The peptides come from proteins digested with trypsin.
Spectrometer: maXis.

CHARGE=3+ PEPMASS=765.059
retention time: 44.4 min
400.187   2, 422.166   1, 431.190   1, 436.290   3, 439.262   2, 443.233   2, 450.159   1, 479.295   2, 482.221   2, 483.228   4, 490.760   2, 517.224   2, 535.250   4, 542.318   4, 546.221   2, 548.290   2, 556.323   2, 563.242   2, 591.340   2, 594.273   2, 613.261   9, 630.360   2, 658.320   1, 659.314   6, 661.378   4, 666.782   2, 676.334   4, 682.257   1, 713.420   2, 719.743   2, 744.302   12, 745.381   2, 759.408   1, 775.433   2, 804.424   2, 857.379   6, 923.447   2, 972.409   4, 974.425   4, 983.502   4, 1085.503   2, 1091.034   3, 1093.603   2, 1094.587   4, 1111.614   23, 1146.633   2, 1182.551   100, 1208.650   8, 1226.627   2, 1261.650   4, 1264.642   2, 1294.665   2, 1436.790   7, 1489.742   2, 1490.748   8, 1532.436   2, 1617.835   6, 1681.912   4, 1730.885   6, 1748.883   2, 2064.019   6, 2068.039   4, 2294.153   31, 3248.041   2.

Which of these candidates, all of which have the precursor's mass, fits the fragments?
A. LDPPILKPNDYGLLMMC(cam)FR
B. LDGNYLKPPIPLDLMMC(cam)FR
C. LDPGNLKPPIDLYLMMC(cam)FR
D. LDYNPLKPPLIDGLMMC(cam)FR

Choice B (LDGNYLKPPIPLDLMMC(cam)FR).

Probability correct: 99%
Assignments:
ion	m/z
b4+	400.19
int(LKPP)	436.29
y3+	482.22
b9-H2O++	490.76
a5+	535.25
b5-NH3+	546.22
b5+	563.24
y4+	613.26
b6-H2O+	658.32
b6-NH3+	659.31
b12++	661.38
b6+	676.33
y5+	744.30
y12++	745.38
b14++	775.43
b7+	804.42
y6+	857.38
y7+	972.41
y8+	1085.50
b10-H2O+	1093.60
b10-NH3+	1094.59
b10+	1111.61
y9+	1182.55
b11+	1208.65
b13+	1436.79
y12+	1489.74
y13+	1617.84
y14+	1730.89